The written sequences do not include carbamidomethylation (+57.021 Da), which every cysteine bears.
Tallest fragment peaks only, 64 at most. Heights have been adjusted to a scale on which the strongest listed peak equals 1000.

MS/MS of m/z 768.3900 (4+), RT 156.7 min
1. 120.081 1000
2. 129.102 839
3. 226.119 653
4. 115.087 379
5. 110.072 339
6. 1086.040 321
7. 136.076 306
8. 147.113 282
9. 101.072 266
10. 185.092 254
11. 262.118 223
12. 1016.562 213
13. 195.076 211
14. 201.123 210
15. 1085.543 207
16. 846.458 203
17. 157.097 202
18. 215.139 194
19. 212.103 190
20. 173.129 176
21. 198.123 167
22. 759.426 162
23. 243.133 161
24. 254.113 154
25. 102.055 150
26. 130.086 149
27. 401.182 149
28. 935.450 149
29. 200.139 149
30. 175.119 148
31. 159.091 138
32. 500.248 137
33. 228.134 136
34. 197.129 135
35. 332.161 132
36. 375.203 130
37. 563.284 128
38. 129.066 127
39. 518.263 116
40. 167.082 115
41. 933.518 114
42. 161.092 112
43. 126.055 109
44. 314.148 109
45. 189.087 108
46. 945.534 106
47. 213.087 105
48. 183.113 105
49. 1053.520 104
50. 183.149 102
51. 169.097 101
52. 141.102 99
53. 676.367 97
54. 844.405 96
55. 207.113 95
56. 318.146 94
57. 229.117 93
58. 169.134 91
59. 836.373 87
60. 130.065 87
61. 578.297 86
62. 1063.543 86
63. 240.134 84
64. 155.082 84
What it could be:
  TSFNLLPQPSSIVLEEDHKVEESCAIK: fairly confident
Molecular formula: C134H216N34O46S
Error: -0.6 ppm
Share of listed intensity explained: 35%
Bonds covered: 8 of 26
Protein: Zinc finger CCHC domain-containing protein 8 (ZCCHC8, Q6NZY4)
Protein's organism: Homo sapiens
Measured neutral mass: 3069.531 Da
Residues whose order the peaks leave open: T1-S2, F3-L5, P7-H18, S23-I26
Peak labels:
1. 120.081 1000 F immonium
2. 129.102 839 y1-H2O
3. 226.119 653 ?
4. 115.087 379 ?
5. 110.072 339 H immonium
6. 1086.040 321 ?
7. 136.076 306 ?
8. 147.113 282 y1
9. 101.072 266 Q immonium
10. 185.092 254 ?
11. 262.118 223 ?
12. 1016.562 213 ?
13. 195.076 211 ?
14. 201.123 210 ?
15. 1085.543 207 ?
16. 846.458 203 ?
17. 157.097 202 ?
18. 215.139 194 ?
19. 212.103 190 ?
20. 173.129 176 ?
21. 198.123 167 ?
22. 759.426 162 ?
23. 243.133 161 ?
24. 254.113 154 ?
25. 102.055 150 E immonium
26. 130.086 149 y1-NH3
27. 401.182 149 ?
28. 935.450 149 y8
29. 200.139 149 ?
30. 175.119 148 ?
31. 159.091 138 ?
32. 500.248 137 ?
33. 228.134 136 ?
34. 197.129 135 ?
35. 332.161 132 ?
36. 375.203 130 int(FNL)
37. 563.284 128 b5
38. 129.066 127 ?
39. 518.263 116 ?
40. 167.082 115 ?
41. 933.518 114 ?
42. 161.092 112 a2
43. 126.055 109 ?
44. 314.148 109 ?
45. 189.087 108 b2
46. 945.534 106 ?
47. 213.087 105 ?
48. 183.113 105 ?
49. 1053.520 104 ?
50. 183.149 102 ?
51. 169.097 101 ?
52. 141.102 99 ?
53. 676.367 97 b6
54. 844.405 96 ?
55. 207.113 95 ?
56. 318.146 94 b3-H2O
57. 229.117 93 ?
58. 169.134 91 ?
59. 836.373 87 y7
60. 130.065 87 ?
61. 578.297 86 y5
62. 1063.543 86 y9
63. 240.134 84 ?
64. 155.082 84 ?

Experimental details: The sample originates from Homo sapiens. Protease used: trypsin. Fragmentation was done with HCD.